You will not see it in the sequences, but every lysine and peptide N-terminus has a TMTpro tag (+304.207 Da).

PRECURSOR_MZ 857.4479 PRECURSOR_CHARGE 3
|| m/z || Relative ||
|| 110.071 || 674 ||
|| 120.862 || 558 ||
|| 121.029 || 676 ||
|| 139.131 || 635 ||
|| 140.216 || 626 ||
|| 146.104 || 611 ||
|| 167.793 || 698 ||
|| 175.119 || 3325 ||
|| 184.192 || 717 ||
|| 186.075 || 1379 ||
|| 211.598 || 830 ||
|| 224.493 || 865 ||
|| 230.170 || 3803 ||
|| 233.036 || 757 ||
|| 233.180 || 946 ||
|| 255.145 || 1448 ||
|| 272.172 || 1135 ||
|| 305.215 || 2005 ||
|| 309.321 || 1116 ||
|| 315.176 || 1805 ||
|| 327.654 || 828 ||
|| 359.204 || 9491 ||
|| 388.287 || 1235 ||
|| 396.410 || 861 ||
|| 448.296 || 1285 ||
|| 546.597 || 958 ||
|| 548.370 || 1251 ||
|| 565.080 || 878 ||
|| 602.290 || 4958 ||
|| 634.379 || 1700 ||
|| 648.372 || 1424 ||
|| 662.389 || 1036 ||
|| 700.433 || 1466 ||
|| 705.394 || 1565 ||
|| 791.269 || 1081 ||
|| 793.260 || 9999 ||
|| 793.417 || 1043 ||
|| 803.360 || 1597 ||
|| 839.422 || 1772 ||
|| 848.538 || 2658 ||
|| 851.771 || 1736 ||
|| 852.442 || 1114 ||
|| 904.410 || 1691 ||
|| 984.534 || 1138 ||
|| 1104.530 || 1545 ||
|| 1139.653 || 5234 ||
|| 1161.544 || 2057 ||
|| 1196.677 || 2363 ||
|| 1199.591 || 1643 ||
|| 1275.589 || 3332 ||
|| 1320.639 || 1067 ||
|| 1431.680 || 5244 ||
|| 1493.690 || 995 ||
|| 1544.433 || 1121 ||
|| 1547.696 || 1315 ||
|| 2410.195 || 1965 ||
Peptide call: KGTEN[+0.9840]GVNGTVTSNGADSPR
Confidence in the match: near certain
Mods: deamidation on N5 | Elemental formula: C93[13C]14H178N28[15N]4O40 | Calculated mass: 2569.3229 Da | Mass error: -0.4 ppm | Bonds covered: 12 of 19 | Species: Mus musculus
Annotated peaks: y1 at 175.12, y2 at 272.17, y3 at 359.20, y6 at 602.29, y8 at 803.36, y9 at 904.41, y11 at 1104.53, y12 at 1161.54, y13 at 1275.59, y15 at 1431.68, b3++ at 448.30, b5 at 1139.65, b6 at 1196.68, b7++ at 648.37, b8++ at 705.39, y2-NH3 at 255.15, precursor-NH3+++ at 851.77, intact tag at 305.22

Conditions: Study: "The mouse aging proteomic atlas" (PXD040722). The sample was prepared from Mus musculus. Experimental condition: strain: C57BL/6J; genotype: wild type; mixed in run: ages 6, 15, 24 and 30 months. Protease used: trypsin. Spectra were acquired on Orbitrap Fusion Lumos.